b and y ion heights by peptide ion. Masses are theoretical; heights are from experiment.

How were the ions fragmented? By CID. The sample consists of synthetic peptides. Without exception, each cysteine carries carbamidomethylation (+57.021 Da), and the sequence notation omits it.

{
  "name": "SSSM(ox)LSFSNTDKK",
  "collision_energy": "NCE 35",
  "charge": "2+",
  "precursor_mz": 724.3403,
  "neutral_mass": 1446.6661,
  "Mz": [692.357, 926.458, 637.308, 839.426, 1173.473, 1039.542, 605.325, 275.208, 593.792, 491.282, 1301.568, 522.223, 390.235, 651.288, 756.323, 409.139, 1186.577, 1273.609, 609.255, 957.398, 520.275, 1058.446, 843.355, 262.103, 420.217, 1360.641],
  "intensity": [9999, 1588, 927, 720, 521, 506, 452, 431, 386, 159, 150, 139, 108, 99, 92, 88, 81, 76, 56, 47, 46, 44, 44, 42, 8, 2],
  "ann": ["y6+", "y8+", "y11++", "y7+", "b11+", "y9+", "y5+", "y2+", "y10++", "y4+", "b12+", "b5+", "y3+", "b12++", "b7+", "b4+", "y10+", "y11+", "b6+", "b9+", "y9++", "b10+", "b8+", "b3+", "y7++", "y12+"]
}

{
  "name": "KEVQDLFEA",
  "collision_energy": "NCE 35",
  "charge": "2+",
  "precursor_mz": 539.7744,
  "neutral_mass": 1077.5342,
  "Mz": [495.251, 860.451, 713.383, 430.729, 366.166, 219.098, 485.272, 989.494, 357.195, 357.213, 594.277, 722.336, 600.299, 479.250, 258.145, 821.404, 243.140],
  "intensity": [9999, 3366, 1946, 1171, 992, 751, 745, 731, 598, 598, 531, 357, 247, 194, 144, 96, 10],
  "ann": ["b8++", "b7+", "b6+", "b7++", "y3+", "y2+", "b4+", "b8+", "b6++", "b3+", "y5+", "y6+", "b5+", "y4+", "b2+", "y7+", "b4++"]
}

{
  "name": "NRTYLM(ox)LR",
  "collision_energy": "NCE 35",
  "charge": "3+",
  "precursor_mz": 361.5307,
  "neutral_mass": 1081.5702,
  "Mz": [435.238, 535.262, 288.203, 324.677, 398.195, 274.665, 548.323, 218.123, 372.199, 268.135, 175.119, 648.346, 136.079, 406.720, 484.771, 186.603, 454.737, 271.151, 711.386, 795.382, 356.197, 144.605, 812.433],
  "intensity": [9999, 5410, 4509, 4357, 3569, 2986, 2724, 1044, 962, 889, 830, 730, 695, 682, 593, 509, 506, 430, 151, 132, 77, 74, 3],
  "ann": ["y3+", "b4+", "y2+", "b5++", "b6++", "y4++", "y4+", "y3++", "b3+", "b4++", "y1+", "b5+", "b2++", "y6++", "y7++", "b3++", "b7++", "b2+", "y5+", "b6+", "y5++", "y2++", "y6+"]
}

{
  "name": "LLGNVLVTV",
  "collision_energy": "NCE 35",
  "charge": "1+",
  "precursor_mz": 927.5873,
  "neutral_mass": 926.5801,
  "Mz": [709.461, 810.508, 610.392, 497.308, 701.419, 398.240, 431.286, 530.355, 644.398, 814.503, 284.197, 318.202],
  "intensity": [9999, 6450, 4426, 3559, 917, 396, 330, 267, 195, 183, 141, 56],
  "ann": ["b7+", "b8+", "b6+", "b5+", "y7+", "b4+", "y4+", "y5+", "y6+", "y8+", "b3+", "y3+"]
}

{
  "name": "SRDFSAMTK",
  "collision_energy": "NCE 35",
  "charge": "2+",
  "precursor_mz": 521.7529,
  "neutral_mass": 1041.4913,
  "Mz": [795.345, 896.393, 664.305, 248.160, 799.365, 684.339, 359.167, 448.700, 379.201, 506.236, 593.268, 450.238, 400.186, 244.140, 537.270, 342.673, 478.237, 398.176, 147.113, 332.656, 297.138, 225.623, 955.467, 269.139],
  "intensity": [9999, 5126, 3557, 2539, 1876, 1662, 1434, 1245, 1003, 917, 778, 635, 538, 509, 400, 304, 269, 157, 92, 73, 32, 27, 17, 8],
  "ann": ["b7+", "b8+", "b6+", "y2+", "y7+", "y6+", "b3+", "b8++", "y3+", "b4+", "b5+", "y4+", "y7++", "b2+", "y5+", "y6++", "y8++", "b7++", "y1+", "b6++", "b5++", "y4++", "y8+", "y5++"]
}

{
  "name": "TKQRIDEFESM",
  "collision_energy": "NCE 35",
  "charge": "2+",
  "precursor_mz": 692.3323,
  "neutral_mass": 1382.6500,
  "Mz": [574.291, 617.807, 742.421, 1018.532, 871.463, 1147.574, 509.769, 627.394, 642.244, 1154.515, 513.201, 514.310, 237.090, 1026.456, 230.150, 366.133, 371.714, 641.808, 358.208, 1234.606, 436.235, 870.355, 757.271, 314.200],
  "intensity": [9999, 8393, 4199, 2473, 2414, 1977, 1966, 1662, 1449, 1363, 988, 901, 771, 474, 402, 402, 371, 231, 228, 187, 153, 136, 121, 75],
  "ann": ["b9++", "b10++", "b6+", "b8+", "b7+", "b9+", "b8++", "b5+", "y5+", "y9+", "y4+", "b4+", "y2+", "y8+", "b2+", "y3+", "b6++", "y10++", "b3+", "b10+", "b7++", "y7+", "y6+", "b5++"]
}

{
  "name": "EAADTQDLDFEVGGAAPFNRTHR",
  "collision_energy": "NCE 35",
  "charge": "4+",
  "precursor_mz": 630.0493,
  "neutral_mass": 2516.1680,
  "Mz": [616.257, 592.308, 563.797, 641.842, 499.768, 558.610, 428.230, 749.358, 711.015, 844.368, 837.411, 535.286, 464.249, 596.304, 779.897, 773.037, 1235.506, 796.716, 731.284, 959.395, 471.244, 706.363, 830.438, 781.693, 569.327, 395.207, 415.723, 387.151, 488.199, 951.466, 413.226, 376.200, 683.370, 342.188, 357.193, 272.124, 1015.496, 634.647, 285.167, 1106.464, 998.528, 927.491, 312.178, 201.087, 228.461, 1069.565, 207.116, 1126.586, 1103.506, 1052.982, 1334.575, 1172.035, 1448.618],
  "intensity": [9999, 9251, 3248, 1943, 1251, 1090, 1056, 1038, 986, 873, 829, 774, 759, 713, 705, 560, 509, 497, 484, 474, 457, 451, 436, 353, 328, 274, 236, 230, 230, 224, 214, 204, 196, 174, 170, 166, 160, 138, 137, 123, 114, 82, 68, 62, 55, 45, 41, 35, 28, 28, 18, 9, 7],
  "ann": ["b6+", "y11++", "y10++", "y12++", "y8++", "y15+++", "y12+++", "y20+++", "y19+++", "b8+", "y15++", "y9++", "y7++", "y16+++", "y14++", "y21+++", "b11+", "y22+++", "b7+", "b9+", "y13+++", "y13++", "y6+", "b22+++", "y4+", "y11+++", "y6++", "b4+", "b5+", "y17++", "y3+", "y10+++", "y5+", "y5++", "y9+++", "b3+", "y18++", "y17+++", "y4++", "b10+", "y8+", "y7+", "y2+", "b2+", "y5+++", "y9+", "y3++", "y10+", "b21++", "b20++", "b12+", "b22++", "b14+"]
}

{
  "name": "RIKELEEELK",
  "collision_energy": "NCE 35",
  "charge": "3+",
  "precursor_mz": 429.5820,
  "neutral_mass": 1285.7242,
  "Mz": [260.197, 514.275, 570.817, 398.287, 647.325, 518.282, 270.192, 527.330, 147.113, 320.711, 385.232, 264.169, 509.277, 760.409, 449.753, 640.414, 389.239, 769.457, 380.708, 195.123, 898.499, 1027.542, 889.451, 565.819, 199.647, 324.166, 445.229, 1017.546, 1140.626, 1130.630],
  "intensity": [9999, 8705, 3859, 3557, 2986, 2785, 2024, 1849, 1761, 1590, 1359, 1306, 1110, 1102, 979, 816, 780, 679, 630, 465, 281, 189, 178, 143, 132, 125, 70, 43, 2, 1],
  "ann": ["y2+", "b8++", "b9++", "b3+", "y5+", "y4+", "b2+", "b4+", "y1+", "b5++", "b6++", "b4++", "y8++", "y6+", "b7++", "b5+", "y3+", "b6+", "y6++", "y3++", "b7+", "b8+", "y7+", "y9++", "b3++", "y5++", "y7++", "y8+", "b9+", "y9+"]
}

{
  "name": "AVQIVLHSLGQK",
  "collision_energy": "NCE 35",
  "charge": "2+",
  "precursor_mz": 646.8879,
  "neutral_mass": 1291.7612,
  "Mz": [782.452, 881.520, 669.368, 994.604, 561.835, 532.309, 299.171, 412.255, 511.324, 761.467, 624.408, 1146.663, 332.193, 961.583, 848.499, 445.277, 1122.663, 611.369, 1018.604, 497.806, 481.295, 441.264, 275.171, 391.730, 335.188, 573.835],
  "intensity": [9999, 9711, 8227, 5917, 5834, 5336, 4772, 3820, 3120, 2776, 1991, 1700, 1550, 1484, 1372, 1229, 1225, 1009, 912, 768, 448, 155, 146, 144, 91, 32],
  "ann": ["y7+", "y8+", "y6+", "y9+", "y10++", "y5+", "b3+", "b4+", "b5+", "b7+", "b6+", "b11+", "y3+", "b9+", "b8+", "y4+", "y10+", "y11++", "b10+", "y9++", "b9++", "y8++", "y2+", "y7++", "y6++", "b11++"]
}

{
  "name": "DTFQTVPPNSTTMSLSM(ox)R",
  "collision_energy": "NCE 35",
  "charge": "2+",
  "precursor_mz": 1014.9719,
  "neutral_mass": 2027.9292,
  "Mz": [1337.619, 692.325, 669.313, 1436.687, 593.257, 1420.641, 942.438, 492.209, 841.391, 1620.757, 1240.566, 1029.470, 957.458, 1537.735, 609.302, 833.400, 906.935, 409.186, 886.430, 1188.553, 364.150, 740.343, 789.378, 1854.825, 1289.601, 1000.473, 1143.513, 718.847, 1507.673, 1707.789, 522.270, 1087.505, 1665.793, 572.260, 769.371, 322.154, 1913.910],
  "intensity": [9999, 1170, 348, 212, 156, 119, 114, 103, 99, 92, 88, 86, 83, 83, 76, 76, 63, 61, 60, 54, 54, 42, 37, 36, 28, 27, 27, 25, 23, 21, 21, 19, 12, 11, 10, 5, 3],
  "ann": ["y12+", "b6+", "y12++", "y13+", "b5+", "b13+", "y8+", "b4+", "y7+", "b15+", "y11+", "y9+", "y17++", "y14+", "y5+", "y15++", "y16++", "y3+", "b8+", "b11+", "b3+", "y6+", "b7+", "b17+", "b12+", "b9+", "y10+", "y13++", "b14+", "b16+", "y4+", "b10+", "y15+", "y10++", "y14++", "y2+", "y17+"]
}

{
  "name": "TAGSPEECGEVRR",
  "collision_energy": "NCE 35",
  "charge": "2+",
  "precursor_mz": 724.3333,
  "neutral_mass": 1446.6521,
  "Mz": [566.264, 638.291, 776.383, 1273.548, 430.288, 453.217, 905.426, 609.780, 388.695, 1018.378, 673.810, 889.336, 672.284, 317.146, 616.353, 1131.521, 543.241, 637.278, 832.314, 230.114, 1275.575, 414.198, 1034.468, 331.220, 559.331, 1117.447],
  "intensity": [9999, 9472, 8485, 6645, 5439, 5043, 4079, 2646, 2301, 2235, 1866, 1754, 1675, 1433, 1420, 1257, 1132, 587, 547, 521, 480, 468, 465, 395, 349, 238],
  "ann": ["y9++", "y11++", "y6+", "b12+", "y3+", "y7++", "y7+", "y10++", "y6++", "b10+", "y12++", "b9+", "b7+", "b4+", "y5+", "y9+", "b6+", "b12++", "b8+", "b3+", "y11+", "b5+", "y8+", "y2+", "y4+", "b11+"]
}

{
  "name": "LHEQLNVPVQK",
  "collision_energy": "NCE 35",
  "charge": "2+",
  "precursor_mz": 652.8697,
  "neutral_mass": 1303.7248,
  "Mz": [471.293, 834.447, 1054.589, 596.328, 251.150, 925.547, 621.336, 684.404, 797.488, 380.193, 1158.627, 570.361, 735.378, 508.251, 1030.568, 275.171, 579.817, 931.500, 374.240, 515.788, 466.253, 527.798, 311.171, 463.277, 1191.648],
  "intensity": [9999, 8549, 7504, 3078, 2959, 2229, 1716, 1611, 1433, 1388, 1102, 1100, 877, 853, 798, 335, 206, 178, 141, 121, 76, 36, 32, 29, 14],
  "ann": ["y4+", "b7+", "y9+", "y10++", "b2+", "y8+", "b5+", "y6+", "y7+", "b3+", "b10+", "y5+", "b6+", "b4+", "b9+", "y2+", "b10++", "b8+", "y3+", "b9++", "b8++", "y9++", "b5++", "y8++", "y10+"]
}

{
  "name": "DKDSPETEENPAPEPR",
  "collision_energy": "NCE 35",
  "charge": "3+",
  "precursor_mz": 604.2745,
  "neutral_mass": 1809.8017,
  "Mz": [498.267, 657.278, 573.233, 666.357, 333.682, 1145.459, 272.124, 272.172, 770.326, 683.318, 249.637, 390.704, 516.212, 446.188, 621.760, 569.304, 780.400, 1031.416, 570.270, 634.791, 672.284, 902.374, 773.331, 1313.549, 519.746, 455.225, 784.347, 909.442, 726.834, 244.129, 451.691, 705.805, 359.156, 401.214, 543.241, 818.852, 175.119, 285.156, 201.111, 848.395, 1038.485, 1139.533],
  "intensity": [9999, 6342, 3210, 2978, 2088, 929, 851, 851, 847, 702, 553, 551, 547, 546, 522, 516, 510, 439, 423, 406, 404, 391, 257, 242, 240, 214, 165, 139, 115, 115, 104, 104, 97, 88, 74, 40, 25, 24, 14, 13, 11, 11],
  "ann": ["y4+", "b12++", "b10++", "y6+", "y6++", "b10+", "b5++", "y2+", "b14++", "y12++", "y4++", "y7++", "b9++", "b4+", "b11++", "y5+", "y7+", "b9+", "y10++", "y11++", "b6+", "b8+", "b7+", "b12+", "y9++", "y8++", "y14++", "y8+", "y13++", "b2+", "b8++", "b13++", "b3+", "y3+", "b5+", "b15++", "y1+", "y5++", "y3++", "y15++", "y9+", "y10+"]
}

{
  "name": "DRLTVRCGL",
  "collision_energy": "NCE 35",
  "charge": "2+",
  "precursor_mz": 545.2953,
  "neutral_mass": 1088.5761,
  "Mz": [487.782, 818.455, 705.371, 371.222, 604.324, 505.255, 272.135, 585.336, 349.154, 451.237, 486.267, 385.219, 189.123, 741.437, 409.731, 253.131, 958.489, 293.171, 901.467],
  "intensity": [9999, 867, 757, 414, 305, 296, 260, 259, 209, 197, 108, 73, 63, 52, 25, 16, 7, 6, 3],
  "ann": ["y8++", "y7+", "y6+", "b6++", "y5+", "y4+", "b2+", "b5+", "y3+", "b7++", "b4+", "b3+", "y2+", "b6+", "y7++", "y4++", "b8+", "b5++", "b7+"]
}